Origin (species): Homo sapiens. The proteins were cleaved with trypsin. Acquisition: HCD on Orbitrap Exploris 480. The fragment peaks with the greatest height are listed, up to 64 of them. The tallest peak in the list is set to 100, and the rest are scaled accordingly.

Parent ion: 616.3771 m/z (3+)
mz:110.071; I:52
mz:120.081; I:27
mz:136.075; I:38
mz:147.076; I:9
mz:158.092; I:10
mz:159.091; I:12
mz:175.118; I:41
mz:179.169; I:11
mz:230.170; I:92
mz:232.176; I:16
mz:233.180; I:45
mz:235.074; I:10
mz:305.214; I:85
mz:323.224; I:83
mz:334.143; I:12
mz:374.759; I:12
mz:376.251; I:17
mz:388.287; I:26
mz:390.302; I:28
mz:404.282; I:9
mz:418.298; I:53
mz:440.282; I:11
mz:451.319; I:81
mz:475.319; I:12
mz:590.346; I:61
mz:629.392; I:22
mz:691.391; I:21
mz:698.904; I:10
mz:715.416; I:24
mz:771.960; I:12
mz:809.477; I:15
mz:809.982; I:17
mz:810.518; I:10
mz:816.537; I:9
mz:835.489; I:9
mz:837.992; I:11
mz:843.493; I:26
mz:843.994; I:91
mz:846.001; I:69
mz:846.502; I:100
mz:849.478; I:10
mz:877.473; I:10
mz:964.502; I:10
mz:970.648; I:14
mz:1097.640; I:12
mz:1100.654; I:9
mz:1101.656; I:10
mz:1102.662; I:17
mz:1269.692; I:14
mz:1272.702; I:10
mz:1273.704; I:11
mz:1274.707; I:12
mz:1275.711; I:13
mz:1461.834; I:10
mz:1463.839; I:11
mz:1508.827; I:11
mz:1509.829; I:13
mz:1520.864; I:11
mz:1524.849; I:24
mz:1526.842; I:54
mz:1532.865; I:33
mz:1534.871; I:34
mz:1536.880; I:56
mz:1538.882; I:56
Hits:
#1 (+304.21)-IGDTWSK(+304.21)K(+304.21)	0.99
Modifications: a TMTpro tag on the N-terminus, a TMTpro tag on K7 and a TMTpro tag on K8 | Chemical formula: C66[13C]21H142N14[15N]6O22 | Precursor error: -2.1 ppm | Explained intensity: 26% | Cleavages seen: 7 of 7 | Protein match: Fibronectin (FN1, P02751) | Residues: 242-249
Explained peaks: y1 +K(+304.21) at 451.319, y3 +SK(+304.21) at 970.648, y5++ +TW at 629.392, y7++ +GD at 715.416, b1 +(+304.21)-I at 418.298, b2 +G at 475.319, b3 +D at 590.346, b4 +T at 691.391, b5 +W at 877.473, b6 +S at 964.502, b7++ +K(+304.21) at 698.904, a1 at 390.302, a5 at 849.478, immonium W at 159.091, whole tag at 305.214